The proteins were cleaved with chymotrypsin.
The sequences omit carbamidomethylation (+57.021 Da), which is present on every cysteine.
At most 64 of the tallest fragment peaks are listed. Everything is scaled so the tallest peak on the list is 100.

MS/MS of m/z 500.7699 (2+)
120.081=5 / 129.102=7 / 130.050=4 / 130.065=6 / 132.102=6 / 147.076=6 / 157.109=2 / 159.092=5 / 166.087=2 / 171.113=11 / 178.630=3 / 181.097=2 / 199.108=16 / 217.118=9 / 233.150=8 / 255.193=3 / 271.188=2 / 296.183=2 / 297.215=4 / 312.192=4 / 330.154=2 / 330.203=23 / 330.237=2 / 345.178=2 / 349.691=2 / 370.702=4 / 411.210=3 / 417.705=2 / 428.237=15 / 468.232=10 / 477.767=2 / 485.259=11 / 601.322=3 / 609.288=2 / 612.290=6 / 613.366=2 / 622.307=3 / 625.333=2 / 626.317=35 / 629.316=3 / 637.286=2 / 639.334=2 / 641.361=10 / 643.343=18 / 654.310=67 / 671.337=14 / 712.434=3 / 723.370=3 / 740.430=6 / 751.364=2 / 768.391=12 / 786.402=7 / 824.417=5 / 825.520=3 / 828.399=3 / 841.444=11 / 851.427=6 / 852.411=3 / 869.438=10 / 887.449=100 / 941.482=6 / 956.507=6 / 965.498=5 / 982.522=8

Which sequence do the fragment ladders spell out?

The precursor m/z of 500.7699 at charge 2+ translates to a neutral mass of 999.525 Da.

y series read C-terminus first; origin at water plus a proton (19.018):
y1 132.102: +113.084 = L/I
y2 233.150: +101.048 = T
y3 330.203: +97.053 = P
Subtract the last y ion from the whole peptide (MH+): 670.33 = an unread stretch

b ladder (N-terminus first), start = proton (1.007):
b? 428.237: +427.230 = an unread stretch
b? 485.259: +57.022 = G
b? 671.337: +186.078 = W
b? 768.391: +97.054 = P
b? 869.438: +101.047 = T
The whole peptide (MH+ - H2O) lies 113.08 above the last b ion, matching L/I

Together the steps give <gap 427.230>GWPTL, with each open stretch written as its mass. Each L may be isoleucine.

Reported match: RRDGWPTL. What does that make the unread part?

427.230 Da is RRD, whose residues add up to 427.229.
Whole peptide: calculated 999.525 Da, measured 999.525.

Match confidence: 99%
Peaks accounted for:
654.310  b5-NH3
330.203  y3
643.343  a5
428.237  b3
671.337  b5
768.391  b6
485.259  b4
841.444  a7
468.232  b4-NH3
869.438  b7
233.150  y2
851.427  b7-H2O
132.102  y1
159.092  immonium W
312.192  y3-H2O
852.411  b7-NH3
411.210  b3-NH3
751.364  b6-NH3
296.183  b2-NH3